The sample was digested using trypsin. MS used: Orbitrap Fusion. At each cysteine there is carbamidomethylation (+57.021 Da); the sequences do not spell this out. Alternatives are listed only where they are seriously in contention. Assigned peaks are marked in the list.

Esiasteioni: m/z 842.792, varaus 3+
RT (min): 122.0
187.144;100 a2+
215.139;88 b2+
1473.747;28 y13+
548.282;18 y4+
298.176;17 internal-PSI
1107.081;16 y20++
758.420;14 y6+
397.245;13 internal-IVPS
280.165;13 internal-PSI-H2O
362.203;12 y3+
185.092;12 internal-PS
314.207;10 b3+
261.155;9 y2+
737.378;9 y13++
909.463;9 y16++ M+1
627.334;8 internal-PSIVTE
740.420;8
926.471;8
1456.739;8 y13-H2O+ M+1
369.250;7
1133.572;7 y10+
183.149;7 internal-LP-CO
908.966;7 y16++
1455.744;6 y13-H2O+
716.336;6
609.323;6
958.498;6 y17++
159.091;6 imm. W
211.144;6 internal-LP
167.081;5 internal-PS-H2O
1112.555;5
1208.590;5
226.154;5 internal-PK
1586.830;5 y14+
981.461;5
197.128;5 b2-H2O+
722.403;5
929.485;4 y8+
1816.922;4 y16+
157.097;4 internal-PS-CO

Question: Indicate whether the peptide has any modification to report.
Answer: No.

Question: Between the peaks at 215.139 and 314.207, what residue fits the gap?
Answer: The peaks are 99.068 apart, matching valine (V) with residue mass 99.068.

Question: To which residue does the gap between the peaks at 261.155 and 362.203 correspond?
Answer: Measured gap 101.048 versus residue mass 101.048: a match to threonine (T).

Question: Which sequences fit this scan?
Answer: {"TIVPSIVTELPKDGFGNPIWTNK": 0.99}

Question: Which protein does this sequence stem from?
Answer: BNR/Asp-box repeat domain protein (SPO2210, Q5LRB9, Ruegeria pomeroyi), residues 634 to 656.

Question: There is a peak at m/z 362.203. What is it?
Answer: m/z 362.203 corresponds to y3+, i.e. the last 3 residues (TNK), charge 1+.

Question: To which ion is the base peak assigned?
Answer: The identity of the m/z 187.144 peak is a2+: the first 2 residues (TI), charge 1+, minus CO.

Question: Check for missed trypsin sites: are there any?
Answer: Cleavage did not occur after K12; the total is 1.